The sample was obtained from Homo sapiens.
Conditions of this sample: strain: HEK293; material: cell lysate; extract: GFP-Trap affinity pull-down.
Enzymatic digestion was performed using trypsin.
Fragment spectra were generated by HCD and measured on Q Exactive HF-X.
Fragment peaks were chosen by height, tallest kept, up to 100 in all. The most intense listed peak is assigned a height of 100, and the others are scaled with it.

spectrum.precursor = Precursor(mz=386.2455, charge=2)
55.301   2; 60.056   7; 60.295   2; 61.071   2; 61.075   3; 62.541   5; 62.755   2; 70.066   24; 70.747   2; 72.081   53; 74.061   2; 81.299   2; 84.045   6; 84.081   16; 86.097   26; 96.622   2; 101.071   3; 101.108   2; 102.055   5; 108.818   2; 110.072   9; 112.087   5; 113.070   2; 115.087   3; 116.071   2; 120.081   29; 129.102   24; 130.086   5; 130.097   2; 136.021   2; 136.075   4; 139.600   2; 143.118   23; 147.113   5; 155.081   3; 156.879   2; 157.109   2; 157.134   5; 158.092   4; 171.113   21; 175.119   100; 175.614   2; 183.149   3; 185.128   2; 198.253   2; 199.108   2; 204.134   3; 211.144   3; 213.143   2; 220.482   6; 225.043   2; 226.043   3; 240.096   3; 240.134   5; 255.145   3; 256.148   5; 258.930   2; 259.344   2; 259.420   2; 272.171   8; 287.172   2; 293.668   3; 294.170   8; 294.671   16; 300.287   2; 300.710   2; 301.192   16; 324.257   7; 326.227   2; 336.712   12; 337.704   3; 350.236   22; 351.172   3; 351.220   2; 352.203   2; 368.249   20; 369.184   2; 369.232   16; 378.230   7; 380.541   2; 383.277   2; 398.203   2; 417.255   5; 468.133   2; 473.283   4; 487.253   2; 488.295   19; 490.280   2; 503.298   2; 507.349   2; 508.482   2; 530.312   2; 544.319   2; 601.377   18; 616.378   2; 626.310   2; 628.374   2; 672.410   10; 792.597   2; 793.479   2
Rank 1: VALANRK, probability 0.95
Modified residues: none | Formula: C33H62N12O9 | Mass error: +0.2 ppm | Intensity explained: 37% | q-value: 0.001 | Source protein: Peptidyl-prolyl cis-trans isomerase FKBP8 (FKBP8, Q14318) | Location: 218-224 | Protein's organism: Homo sapiens | Residues whose order the peaks leave open: N5-R6
Fragment assignments: y1 +K (147.113) | y3 +NR (417.255) | y4 +A (488.295) | y5 +L (601.377) | y5^2 (301.192) | y6 +A (672.410) | y6^2 (336.712) | b2 +VA (171.113) | y1-18 (129.102) | y1-17 (130.086) | a2 (143.118) | immonium V (72.081) | immonium K-17 (84.081) | immonium L/I (86.097) | immonium K (101.108) | immonium R-17 (112.087)